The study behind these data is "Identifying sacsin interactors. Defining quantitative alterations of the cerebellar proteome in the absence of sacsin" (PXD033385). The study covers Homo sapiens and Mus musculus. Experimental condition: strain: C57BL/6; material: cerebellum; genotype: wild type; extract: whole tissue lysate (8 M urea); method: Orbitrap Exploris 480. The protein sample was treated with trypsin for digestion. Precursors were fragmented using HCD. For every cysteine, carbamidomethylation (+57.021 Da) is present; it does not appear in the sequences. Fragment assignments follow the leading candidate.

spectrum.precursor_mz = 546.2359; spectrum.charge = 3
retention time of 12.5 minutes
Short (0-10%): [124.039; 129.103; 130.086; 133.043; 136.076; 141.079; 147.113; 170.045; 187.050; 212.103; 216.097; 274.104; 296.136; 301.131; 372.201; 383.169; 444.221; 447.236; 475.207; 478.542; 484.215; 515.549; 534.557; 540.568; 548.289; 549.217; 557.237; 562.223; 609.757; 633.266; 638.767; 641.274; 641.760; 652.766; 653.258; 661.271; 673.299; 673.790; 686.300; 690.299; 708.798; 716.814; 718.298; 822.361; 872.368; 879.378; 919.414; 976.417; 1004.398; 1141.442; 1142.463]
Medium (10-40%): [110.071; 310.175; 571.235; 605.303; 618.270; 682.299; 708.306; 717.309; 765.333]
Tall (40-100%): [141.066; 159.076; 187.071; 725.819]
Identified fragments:
147.113	y1
310.175	y2
447.236	y3
605.303	y5
765.333	y6
383.169	y6++
879.378	y7
661.271	b5
872.368	b7
129.103	y1-H2O
130.086	y1-NH3
484.215	b4-NH3
296.136	internal GTH
372.201	internal SQR
110.071	Imm-H
133.043	Imm-C(cam)
136.076	Imm-Y
Top hit: ESQRCPNCGTHYK (confidence 0.99)
Mods: only the fixed ones
Chemical formula: C65H101N23O23S2
Calculated mass: 1635.6882 Da
Intensity explained: 22%
Backbone bonds with an ion: 7 of 12
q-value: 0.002
Observed mass: 1635.686 Da
Termini: one end was not made by the enzyme